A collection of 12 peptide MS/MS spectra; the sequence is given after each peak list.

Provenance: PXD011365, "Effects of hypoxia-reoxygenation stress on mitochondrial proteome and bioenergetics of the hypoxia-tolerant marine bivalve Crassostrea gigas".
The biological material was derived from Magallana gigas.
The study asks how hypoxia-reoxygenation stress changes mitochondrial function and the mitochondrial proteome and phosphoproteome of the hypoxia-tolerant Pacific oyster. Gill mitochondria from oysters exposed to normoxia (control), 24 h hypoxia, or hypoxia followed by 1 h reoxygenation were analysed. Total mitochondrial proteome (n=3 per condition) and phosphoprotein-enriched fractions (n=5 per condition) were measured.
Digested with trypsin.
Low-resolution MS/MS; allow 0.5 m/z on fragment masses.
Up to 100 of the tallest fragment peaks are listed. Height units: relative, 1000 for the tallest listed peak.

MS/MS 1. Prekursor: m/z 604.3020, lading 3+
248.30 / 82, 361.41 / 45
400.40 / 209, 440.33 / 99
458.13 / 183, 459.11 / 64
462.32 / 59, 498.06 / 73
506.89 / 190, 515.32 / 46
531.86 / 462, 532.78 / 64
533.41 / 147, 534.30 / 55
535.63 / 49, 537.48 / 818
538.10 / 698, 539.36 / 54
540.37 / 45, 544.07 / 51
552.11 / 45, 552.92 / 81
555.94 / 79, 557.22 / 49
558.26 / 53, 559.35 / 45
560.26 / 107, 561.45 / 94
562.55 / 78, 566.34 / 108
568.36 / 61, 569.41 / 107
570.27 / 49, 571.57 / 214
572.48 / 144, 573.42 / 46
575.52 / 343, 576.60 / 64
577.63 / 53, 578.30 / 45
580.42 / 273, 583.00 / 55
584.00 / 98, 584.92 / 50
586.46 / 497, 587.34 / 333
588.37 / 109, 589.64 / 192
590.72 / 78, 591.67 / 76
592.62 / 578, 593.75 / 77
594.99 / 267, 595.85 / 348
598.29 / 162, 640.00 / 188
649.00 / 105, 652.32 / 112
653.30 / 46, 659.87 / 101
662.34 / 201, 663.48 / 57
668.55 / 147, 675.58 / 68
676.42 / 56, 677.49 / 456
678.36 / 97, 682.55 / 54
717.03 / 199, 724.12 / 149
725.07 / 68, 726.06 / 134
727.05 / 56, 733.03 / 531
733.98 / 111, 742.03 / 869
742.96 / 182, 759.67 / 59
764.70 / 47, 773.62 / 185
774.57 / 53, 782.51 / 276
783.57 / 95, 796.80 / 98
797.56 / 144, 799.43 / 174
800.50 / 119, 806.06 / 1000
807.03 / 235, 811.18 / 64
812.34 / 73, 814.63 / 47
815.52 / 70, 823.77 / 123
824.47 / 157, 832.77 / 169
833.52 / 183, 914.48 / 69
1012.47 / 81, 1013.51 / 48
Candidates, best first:
1) SLKEGHSSADHEATITK [99%]
Mods: none; Bond coverage: 13 of 16
Peaks accounted for: 248.30 (y2), 462.32 (y4), 533.41 (y5), 662.34 (y6), 799.43 (y7), 400.40 (y7^2), 914.48 (y8), 580.42 (y11^2), 649.00 (y12^2), 677.49 (y13^2), 742.03 (y14^2), 806.06 (y15^2), 652.32 (b6), 1012.47 (b10), 506.89 (b10^2), 726.06 (b14^2), 782.51 (b15^2), 832.77 (b16^2), 717.03 (b14-18^2), 440.33 (b4-18 or b9-18^2), 458.13 (b4 or y8^2), 575.52 (b11^2 or y16^3), 640.00 (b12^2 or y12-18^2), 534.30 (y5 iso1), 653.30 (b6 iso1), 663.48 (y6 iso1), 1013.51 (b10 iso1)

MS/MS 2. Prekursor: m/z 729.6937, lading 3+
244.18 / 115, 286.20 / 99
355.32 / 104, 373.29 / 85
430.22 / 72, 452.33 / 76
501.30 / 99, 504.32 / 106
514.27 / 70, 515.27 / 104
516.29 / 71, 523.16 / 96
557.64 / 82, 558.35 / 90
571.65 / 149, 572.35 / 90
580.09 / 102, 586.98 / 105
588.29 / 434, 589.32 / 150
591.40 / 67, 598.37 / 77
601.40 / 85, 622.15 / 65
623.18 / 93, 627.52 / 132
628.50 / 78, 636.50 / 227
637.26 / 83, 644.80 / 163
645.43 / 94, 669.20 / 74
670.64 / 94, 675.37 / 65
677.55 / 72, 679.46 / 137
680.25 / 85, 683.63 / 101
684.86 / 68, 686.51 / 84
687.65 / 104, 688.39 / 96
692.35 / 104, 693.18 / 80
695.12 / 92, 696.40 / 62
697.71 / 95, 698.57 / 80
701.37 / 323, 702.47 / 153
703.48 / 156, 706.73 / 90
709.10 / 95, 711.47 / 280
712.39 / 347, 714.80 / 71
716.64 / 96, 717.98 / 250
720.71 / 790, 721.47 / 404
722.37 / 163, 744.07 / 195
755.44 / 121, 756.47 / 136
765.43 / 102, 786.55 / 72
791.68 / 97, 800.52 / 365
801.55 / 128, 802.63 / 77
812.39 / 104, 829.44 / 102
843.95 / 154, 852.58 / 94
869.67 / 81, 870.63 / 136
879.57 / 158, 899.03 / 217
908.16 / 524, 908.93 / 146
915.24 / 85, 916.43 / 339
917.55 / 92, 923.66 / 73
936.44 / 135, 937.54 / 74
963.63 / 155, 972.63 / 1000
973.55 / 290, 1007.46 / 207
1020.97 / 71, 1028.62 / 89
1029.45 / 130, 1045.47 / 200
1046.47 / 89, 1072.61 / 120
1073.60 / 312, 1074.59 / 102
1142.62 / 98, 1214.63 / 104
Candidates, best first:
1) ILRGQDEC(+57.02)GIESQISAGEPK [99%]
Mods: carbamidomethylation on C8; Bond coverage: 12 of 19
Peaks accounted for: 244.18 (y2), 373.29 (y3), 430.22 (y4), 501.30 (y5), 588.29 (y6), 701.37 (y7), 829.44 (y8), 916.43 (y9), 1045.47 (y10), 523.16 (y10^2), 688.39 (y13^2), 812.39 (b7), 1029.45 (b9), 1142.62 (b10), 636.50 (b11^2), 800.52 (b14^2), 843.95 (b15^2), 879.57 (b16^2), 908.16 (b17^2), 972.63 (b18^2), 1020.97 (b19^2), 514.27 (y10-18^2), 899.03 (b17-18^2), 963.63 (b18-18^2), 355.32 (a3), 744.07 (b13^2 or y14-18^2), 589.32 (y6 iso1), 702.47 (y7 iso1), 917.55 (y9 iso1), 1046.47 (y10 iso1)

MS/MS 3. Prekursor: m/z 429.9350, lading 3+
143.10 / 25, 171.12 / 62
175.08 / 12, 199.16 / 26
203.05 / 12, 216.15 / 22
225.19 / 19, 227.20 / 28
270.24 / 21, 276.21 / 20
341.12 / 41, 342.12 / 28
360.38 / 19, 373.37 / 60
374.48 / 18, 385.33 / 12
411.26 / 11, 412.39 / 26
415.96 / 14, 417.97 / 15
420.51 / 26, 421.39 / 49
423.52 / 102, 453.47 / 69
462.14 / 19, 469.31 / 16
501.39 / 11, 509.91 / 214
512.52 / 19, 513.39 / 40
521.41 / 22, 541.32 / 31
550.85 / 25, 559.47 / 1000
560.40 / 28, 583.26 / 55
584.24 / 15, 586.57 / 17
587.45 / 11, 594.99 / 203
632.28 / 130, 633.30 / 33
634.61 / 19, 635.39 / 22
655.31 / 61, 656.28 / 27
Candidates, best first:
1) VAVLNHLGVLPR [99%]
Mods: none; Bond coverage: 5 of 11; Organism: Magallana gigas
Peaks accounted for: 541.32 (y5), 453.47 (y8^2), 509.91 (y9^2), 559.47 (y10^2), 594.99 (y11^2), 171.12 (b2), 270.24 (b3), 143.10 (a2)

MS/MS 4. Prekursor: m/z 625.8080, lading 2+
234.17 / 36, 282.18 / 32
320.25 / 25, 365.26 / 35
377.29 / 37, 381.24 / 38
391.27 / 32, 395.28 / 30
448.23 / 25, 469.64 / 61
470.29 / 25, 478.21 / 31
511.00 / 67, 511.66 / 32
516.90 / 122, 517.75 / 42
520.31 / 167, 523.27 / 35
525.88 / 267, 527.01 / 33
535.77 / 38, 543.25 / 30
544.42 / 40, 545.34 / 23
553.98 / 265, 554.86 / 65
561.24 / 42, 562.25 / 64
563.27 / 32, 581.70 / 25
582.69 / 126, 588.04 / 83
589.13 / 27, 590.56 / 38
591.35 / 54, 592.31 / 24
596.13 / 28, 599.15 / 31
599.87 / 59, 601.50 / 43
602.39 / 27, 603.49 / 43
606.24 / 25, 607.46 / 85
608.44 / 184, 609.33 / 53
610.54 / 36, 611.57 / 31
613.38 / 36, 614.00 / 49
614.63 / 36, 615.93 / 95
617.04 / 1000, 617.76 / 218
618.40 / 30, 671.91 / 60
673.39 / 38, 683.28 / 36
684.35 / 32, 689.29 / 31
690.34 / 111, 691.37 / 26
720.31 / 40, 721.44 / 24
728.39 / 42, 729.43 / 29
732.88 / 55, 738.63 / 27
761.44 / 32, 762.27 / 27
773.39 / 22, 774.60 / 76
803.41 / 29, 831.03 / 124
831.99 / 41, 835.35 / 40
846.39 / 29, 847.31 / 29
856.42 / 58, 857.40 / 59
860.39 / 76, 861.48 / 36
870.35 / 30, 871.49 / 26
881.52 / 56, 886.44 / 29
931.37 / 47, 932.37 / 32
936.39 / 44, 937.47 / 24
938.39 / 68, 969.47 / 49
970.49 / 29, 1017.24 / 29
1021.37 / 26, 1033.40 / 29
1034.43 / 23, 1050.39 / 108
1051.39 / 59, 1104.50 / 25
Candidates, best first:
1) SINTDNQLMSK [99%]
Mods: none; Bond coverage: 10 of 10
Peaks accounted for: 234.17 (y2), 365.26 (y3), 478.21 (y4), 606.24 (y5), 720.31 (y6), 835.35 (y7), 936.39 (y8), 1050.39 (y9), 525.88 (y9^2), 582.69 (y10^2), 773.39 (b7), 886.44 (b8), 1104.50 (b10), 516.90 (y9-18^2), 617.04 (precursor-18^2), 617.76 (precursor-17^2), 721.44 (y6 iso1), 937.47 (y8 iso1), 1051.39 (y9 iso1)

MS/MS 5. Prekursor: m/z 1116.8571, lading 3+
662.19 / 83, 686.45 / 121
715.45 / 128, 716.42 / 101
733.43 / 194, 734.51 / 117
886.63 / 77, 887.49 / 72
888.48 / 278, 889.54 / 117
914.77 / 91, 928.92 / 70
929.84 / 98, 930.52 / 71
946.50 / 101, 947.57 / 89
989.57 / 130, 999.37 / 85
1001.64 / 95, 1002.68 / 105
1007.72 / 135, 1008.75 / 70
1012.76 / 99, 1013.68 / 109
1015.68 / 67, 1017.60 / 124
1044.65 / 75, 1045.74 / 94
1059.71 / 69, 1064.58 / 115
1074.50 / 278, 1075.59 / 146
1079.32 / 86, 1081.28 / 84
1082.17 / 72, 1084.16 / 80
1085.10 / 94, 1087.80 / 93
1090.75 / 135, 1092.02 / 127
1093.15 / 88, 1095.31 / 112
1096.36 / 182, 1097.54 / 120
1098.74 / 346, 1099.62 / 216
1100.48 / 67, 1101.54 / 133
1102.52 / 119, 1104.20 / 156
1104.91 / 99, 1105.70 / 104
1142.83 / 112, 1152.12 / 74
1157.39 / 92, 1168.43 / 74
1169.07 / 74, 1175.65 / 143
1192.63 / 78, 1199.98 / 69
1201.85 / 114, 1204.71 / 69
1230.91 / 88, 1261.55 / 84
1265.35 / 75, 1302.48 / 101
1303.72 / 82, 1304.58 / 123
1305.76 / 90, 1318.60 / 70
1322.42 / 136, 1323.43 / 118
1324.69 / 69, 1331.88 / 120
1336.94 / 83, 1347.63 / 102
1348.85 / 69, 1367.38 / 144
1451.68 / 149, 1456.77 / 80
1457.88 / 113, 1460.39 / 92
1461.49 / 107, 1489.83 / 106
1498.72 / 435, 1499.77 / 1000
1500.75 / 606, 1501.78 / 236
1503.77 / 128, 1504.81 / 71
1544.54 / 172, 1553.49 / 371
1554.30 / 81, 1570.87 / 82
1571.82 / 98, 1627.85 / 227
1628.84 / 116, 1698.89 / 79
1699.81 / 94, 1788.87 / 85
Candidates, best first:
1) EVTVDLKDLTPSTSYTFEFTGESDAGEGQPK [90%]
Mods: none; Bond coverage: 8 of 30
Peaks accounted for: 686.45 (y7), 888.48 (y9), 1074.50 (y11), 1175.65 (y12), 1451.68 (y14), 1699.81 (y16), 1168.43 (y22^2), 1013.68 (b9), 1087.80 (b19^2), 1553.49 (b29^2), 1304.58 (y13-18), 889.54 (y9 iso1), 1075.59 (y11 iso1), 1305.76 (y13-18 iso1)

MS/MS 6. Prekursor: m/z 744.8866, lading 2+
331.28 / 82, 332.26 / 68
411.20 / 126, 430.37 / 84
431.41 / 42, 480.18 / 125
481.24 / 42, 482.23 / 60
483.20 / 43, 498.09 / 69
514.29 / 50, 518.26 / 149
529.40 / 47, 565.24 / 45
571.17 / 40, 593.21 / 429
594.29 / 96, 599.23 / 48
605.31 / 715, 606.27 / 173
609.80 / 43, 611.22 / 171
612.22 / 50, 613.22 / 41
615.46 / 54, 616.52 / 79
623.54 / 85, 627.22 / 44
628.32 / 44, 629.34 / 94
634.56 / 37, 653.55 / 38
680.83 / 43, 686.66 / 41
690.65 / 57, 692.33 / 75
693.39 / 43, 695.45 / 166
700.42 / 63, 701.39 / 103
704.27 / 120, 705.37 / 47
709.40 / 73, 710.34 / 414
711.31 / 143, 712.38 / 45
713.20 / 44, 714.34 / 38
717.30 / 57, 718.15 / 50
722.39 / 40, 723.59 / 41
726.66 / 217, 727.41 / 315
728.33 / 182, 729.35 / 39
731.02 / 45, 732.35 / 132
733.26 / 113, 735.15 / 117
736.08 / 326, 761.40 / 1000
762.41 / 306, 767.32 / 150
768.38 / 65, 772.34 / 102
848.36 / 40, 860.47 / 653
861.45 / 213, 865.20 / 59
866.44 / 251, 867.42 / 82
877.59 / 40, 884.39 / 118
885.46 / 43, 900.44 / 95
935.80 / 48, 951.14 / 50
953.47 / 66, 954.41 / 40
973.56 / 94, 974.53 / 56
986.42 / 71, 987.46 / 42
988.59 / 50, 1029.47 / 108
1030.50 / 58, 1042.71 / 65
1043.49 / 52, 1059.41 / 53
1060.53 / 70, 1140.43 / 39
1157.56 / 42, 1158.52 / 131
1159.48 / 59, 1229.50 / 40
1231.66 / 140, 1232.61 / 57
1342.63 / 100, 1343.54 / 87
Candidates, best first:
1) EQGGGSIVGVSSVQGK [99%]
Mods: none; Bond coverage: 9 of 15
Peaks accounted for: 518.26 (y5), 605.31 (y6), 704.27 (y7), 761.40 (y8), 860.47 (y9), 973.56 (y10), 1060.53 (y11), 1231.66 (y14), 629.34 (b7), 884.39 (b10), 1342.63 (b15), 411.20 (b5-18), 498.09 (b6-18), 611.22 (b7-18), 710.34 (b8-18), 767.32 (b9-18), 866.44 (b10-18), 953.47 (b11-18), 736.08 (precursor-18^2), 606.27 (y6 iso1), 705.37 (y7 iso1), 762.41 (y8 iso1), 861.45 (y9 iso1), 885.46 (b10 iso1), 974.53 (y10 iso1), 1232.61 (y14 iso1), 1343.54 (b15 iso1)

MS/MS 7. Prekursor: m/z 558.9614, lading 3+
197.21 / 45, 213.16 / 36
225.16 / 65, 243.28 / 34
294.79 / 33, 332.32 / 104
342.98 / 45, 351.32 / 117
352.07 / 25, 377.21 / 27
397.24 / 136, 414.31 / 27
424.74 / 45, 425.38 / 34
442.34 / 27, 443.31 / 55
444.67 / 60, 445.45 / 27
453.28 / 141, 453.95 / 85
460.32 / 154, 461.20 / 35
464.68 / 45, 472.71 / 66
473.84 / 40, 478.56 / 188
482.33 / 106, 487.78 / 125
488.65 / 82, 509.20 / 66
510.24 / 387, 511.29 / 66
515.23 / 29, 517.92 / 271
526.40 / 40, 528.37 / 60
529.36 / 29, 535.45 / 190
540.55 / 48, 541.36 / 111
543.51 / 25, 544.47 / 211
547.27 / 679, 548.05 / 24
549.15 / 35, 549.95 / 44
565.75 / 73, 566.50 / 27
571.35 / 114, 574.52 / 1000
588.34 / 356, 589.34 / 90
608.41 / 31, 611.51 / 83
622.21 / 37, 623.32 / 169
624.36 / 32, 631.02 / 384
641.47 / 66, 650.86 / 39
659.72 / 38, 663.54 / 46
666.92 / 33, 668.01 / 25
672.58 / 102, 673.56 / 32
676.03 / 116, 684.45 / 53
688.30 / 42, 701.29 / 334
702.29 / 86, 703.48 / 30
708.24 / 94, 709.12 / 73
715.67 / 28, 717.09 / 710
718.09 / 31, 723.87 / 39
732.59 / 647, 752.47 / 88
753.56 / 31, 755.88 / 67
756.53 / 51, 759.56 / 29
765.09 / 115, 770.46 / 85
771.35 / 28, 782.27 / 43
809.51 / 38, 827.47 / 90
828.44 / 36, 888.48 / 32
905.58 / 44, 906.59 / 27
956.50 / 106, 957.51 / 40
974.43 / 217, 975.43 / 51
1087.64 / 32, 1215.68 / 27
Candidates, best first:
1) TETKVNPGKMDDIVK [99%]
Mods: none; Bond coverage: 7 of 14; Organism: Magallana gigas
Peaks accounted for: 424.74 (y7^2), 905.58 (y8), 453.28 (y8^2), 1215.68 (y11), 608.41 (y11^2), 672.58 (y12^2), 482.33 (y13^3), 332.32 (b3), 460.32 (b4), 770.46 (b7), 827.47 (b8), 414.31 (b8^2), 478.56 (b9^2), 765.09 (b14^2), 510.24 (b14^3), 571.35 (y5-18), 541.36 (b5-18), 752.47 (b7-18), 461.20 (b4 iso1), 753.56 (b7-18 iso1), 771.35 (b7 iso1), 828.44 (b8 iso1), 906.59 (y8 iso1)

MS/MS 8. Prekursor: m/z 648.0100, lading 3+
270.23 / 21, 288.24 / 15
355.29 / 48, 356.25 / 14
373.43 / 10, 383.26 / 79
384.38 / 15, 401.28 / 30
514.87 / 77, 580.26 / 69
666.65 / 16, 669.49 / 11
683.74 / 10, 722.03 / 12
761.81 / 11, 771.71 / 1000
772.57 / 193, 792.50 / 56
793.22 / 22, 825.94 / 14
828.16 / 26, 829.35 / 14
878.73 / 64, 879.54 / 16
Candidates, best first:
1) ADTIPIFLC(+57.02)EIPHLFR [90%]
Mods: carbamidomethylation on C9; Bond coverage: 3 of 15
Peaks accounted for: 771.71 (y12^2), 514.87 (y12^3), 828.16 (y13^2), 878.73 (y14^2), 401.28 (b4), 270.23 (b3-18), 383.26 (b4-18), 384.38 (b4-18 iso1)

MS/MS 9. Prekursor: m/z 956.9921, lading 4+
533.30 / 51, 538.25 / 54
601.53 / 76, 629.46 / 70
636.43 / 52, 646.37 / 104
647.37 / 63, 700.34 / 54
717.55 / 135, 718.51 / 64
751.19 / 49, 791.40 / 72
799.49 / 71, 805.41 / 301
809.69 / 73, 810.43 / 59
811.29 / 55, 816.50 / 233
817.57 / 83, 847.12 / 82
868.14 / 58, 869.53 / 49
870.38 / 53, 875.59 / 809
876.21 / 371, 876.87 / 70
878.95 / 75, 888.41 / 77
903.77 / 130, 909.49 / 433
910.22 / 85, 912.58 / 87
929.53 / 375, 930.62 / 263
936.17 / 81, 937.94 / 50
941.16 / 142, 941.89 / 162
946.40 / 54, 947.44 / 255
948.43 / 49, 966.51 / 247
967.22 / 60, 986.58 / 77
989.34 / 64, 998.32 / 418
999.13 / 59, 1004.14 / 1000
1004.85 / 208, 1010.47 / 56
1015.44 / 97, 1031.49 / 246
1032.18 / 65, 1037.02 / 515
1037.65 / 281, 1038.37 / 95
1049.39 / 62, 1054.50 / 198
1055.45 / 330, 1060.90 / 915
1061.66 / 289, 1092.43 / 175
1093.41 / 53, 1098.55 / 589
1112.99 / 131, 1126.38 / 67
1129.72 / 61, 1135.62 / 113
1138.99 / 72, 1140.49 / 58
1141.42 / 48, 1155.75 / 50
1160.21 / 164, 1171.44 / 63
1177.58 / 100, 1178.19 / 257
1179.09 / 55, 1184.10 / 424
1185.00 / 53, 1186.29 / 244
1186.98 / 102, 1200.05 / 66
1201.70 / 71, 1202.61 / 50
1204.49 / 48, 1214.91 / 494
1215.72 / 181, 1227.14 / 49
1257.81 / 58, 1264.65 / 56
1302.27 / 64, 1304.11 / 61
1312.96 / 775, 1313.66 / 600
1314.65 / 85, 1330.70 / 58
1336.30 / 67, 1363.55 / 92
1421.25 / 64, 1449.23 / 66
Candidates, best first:
1) IYAGQIAVLGNTPVGPIIQEMKEQEQEHLETFNK [90%]
Mods: none; Bond coverage: 12 of 33
Peaks accounted for: 888.41 (y7), 1186.29 (y19^2), 1214.91 (y20^2), 1312.96 (y22^2), 875.59 (y22^3), 1363.55 (y23^2), 909.49 (y23^3), 947.44 (y24^3), 966.51 (y25^3), 1004.14 (y26^3), 1037.02 (y27^3), 1060.90 (y28^3), 1098.55 (y29^3), 1160.21 (y31^3), 533.30 (b5), 646.37 (b6), 717.55 (b7), 816.50 (b8), 929.53 (b9), 986.58 (b10), 1201.70 (b12), 700.34 (b7-17), 912.58 (b9-17), 718.51 (b7 iso1), 817.57 (b8 iso1), 930.62 (b9 iso1), 1202.61 (b12 iso1)

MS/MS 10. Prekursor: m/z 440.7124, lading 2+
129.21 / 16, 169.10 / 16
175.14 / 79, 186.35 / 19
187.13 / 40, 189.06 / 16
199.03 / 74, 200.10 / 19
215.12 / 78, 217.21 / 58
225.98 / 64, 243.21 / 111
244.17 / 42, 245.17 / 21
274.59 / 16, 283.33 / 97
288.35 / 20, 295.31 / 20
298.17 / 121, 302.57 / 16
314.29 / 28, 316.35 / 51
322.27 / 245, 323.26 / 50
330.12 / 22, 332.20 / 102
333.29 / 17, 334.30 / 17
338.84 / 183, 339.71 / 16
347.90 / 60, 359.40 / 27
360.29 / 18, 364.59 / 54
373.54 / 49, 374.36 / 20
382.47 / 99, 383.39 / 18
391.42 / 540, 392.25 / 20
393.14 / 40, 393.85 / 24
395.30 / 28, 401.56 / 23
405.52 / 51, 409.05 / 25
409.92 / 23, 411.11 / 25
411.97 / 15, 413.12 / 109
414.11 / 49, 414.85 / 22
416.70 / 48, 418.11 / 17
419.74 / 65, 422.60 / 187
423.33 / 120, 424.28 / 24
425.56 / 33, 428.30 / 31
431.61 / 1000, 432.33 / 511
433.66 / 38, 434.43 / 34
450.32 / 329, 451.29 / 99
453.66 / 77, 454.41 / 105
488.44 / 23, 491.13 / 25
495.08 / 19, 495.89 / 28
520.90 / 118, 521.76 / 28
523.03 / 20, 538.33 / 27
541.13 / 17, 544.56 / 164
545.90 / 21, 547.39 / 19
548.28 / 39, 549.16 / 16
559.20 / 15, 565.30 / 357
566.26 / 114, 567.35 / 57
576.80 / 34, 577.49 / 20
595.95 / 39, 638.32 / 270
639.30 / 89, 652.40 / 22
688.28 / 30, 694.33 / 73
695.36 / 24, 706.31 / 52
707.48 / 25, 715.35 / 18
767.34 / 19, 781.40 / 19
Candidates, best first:
1) (+42.01)-GSEDKFR [99%]
Mods: acetylation on the N-terminus; Bond coverage: 6 of 6; Organism: Magallana gigas
Peaks accounted for: 175.14 (y1), 322.27 (y2), 450.32 (y3), 565.30 (y4), 283.33 (y4^2), 694.33 (y5), 391.42 (y6^2), 187.13 (b2), 706.31 (b6), 548.28 (y4-17), 338.84 (y5-18^2), 382.47 (y6-18^2), 298.17 (b3-18), 413.12 (b4-18), 688.28 (b6-18), 431.61 (precursor-18^2), 451.29 (y3 iso1), 549.16 (y4-17 iso1), 566.26 (y4 iso1), 695.36 (y5 iso1), 707.48 (b6 iso1)

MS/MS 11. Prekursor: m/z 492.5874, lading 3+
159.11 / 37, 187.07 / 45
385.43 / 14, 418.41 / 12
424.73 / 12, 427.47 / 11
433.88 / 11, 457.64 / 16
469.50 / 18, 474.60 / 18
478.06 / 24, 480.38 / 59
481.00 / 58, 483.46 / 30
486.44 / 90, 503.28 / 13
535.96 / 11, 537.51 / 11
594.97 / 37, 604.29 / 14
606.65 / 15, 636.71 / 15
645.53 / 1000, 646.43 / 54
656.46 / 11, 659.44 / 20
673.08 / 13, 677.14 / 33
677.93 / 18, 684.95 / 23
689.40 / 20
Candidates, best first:
1) SVTDKQQWDAAVK [99%]
Mods: none; Bond coverage: 3 of 12
Peaks accounted for: 689.40 (y6), 594.97 (y10^2), 645.53 (y11^2), 187.07 (b2)

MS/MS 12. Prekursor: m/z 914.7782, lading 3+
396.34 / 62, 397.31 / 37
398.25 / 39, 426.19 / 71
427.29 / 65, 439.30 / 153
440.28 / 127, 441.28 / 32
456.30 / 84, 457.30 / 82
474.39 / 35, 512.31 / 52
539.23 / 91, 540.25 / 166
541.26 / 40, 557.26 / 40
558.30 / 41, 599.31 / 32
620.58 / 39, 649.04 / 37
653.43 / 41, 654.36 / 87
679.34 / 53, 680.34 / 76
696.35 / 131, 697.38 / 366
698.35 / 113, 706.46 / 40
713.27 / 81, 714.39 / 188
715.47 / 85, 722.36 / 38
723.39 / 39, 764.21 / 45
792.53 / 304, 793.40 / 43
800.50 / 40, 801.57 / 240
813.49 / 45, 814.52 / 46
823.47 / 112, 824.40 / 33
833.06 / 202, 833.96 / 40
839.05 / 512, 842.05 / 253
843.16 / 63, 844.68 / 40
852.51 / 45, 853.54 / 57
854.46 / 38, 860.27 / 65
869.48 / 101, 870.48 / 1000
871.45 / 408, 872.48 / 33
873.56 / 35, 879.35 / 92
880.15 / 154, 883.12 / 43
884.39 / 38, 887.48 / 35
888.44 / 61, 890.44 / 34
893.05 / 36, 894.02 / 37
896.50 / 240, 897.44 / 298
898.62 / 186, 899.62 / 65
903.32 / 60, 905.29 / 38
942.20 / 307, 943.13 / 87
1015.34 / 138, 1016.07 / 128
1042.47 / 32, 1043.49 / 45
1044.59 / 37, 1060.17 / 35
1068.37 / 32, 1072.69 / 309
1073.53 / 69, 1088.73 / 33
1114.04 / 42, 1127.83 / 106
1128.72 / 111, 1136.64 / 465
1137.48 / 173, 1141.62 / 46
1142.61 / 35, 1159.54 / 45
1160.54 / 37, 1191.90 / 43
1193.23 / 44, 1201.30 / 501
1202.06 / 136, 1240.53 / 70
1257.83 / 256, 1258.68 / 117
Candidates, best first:
1) DILEQNFSIVGDDGTSKEASSGTLMK [99%]
Mods: none; Bond coverage: 9 of 25
Peaks accounted for: 723.39 (y7), 792.53 (y16^2), 842.05 (y17^2), 942.20 (y19^2), 1015.34 (y20^2), 1072.69 (y21^2), 1136.64 (y22^2), 1201.30 (y23^2), 1257.83 (y24^2), 839.05 (y24^3), 599.31 (b5), 713.27 (b6), 860.27 (b7), 1159.54 (b10), 697.38 (y14-18^2), 696.35 (b6-17), 1141.62 (b10-18), 1160.54 (b10 iso1)